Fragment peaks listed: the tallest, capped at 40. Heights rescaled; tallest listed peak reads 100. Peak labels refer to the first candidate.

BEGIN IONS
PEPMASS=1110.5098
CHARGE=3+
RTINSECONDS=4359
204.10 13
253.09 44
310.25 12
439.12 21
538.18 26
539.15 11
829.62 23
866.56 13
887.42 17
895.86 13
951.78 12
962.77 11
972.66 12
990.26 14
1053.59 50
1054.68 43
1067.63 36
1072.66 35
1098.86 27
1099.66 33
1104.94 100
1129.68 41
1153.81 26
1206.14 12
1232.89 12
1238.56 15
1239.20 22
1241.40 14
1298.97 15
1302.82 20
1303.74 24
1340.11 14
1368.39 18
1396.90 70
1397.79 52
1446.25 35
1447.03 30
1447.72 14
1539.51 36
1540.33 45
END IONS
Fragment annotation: y15^2+ = 866.56, y17^2+ = 951.78, y22^2+ = 1238.56, y23^2+ = 1302.82, y24^2+ = 1368.39, y25^2+ = 1396.90, y26^2+ = 1446.25, y28^2+ = 1539.51, y29^3+ = 1072.66, b2 = 253.09, b3 = 310.25, b4 = 439.12, b5 = 538.18, b5 iso1 = 539.15
Putative peptide: DHGEVGMEEEPFALGAEASNFQQEPIARDR (0.90)
PTMs: none
Species: Mus musculus
Precursor neutral mass: 3328.508 Da

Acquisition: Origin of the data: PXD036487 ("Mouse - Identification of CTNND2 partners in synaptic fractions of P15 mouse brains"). The sample was sourced from Mus musculus. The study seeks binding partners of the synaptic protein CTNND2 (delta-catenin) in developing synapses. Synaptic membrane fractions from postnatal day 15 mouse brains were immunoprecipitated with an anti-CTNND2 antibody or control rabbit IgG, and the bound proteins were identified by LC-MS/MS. Sample details: strain: Swiss; material: brain synaptic membrane fraction; time: postnatal day 15. Peptides were produced with trypsin as the protease. MS instrument: Orbitrap Fusion | fragmentation: HCD. Expect fragment mass errors of up to 0.5 m/z.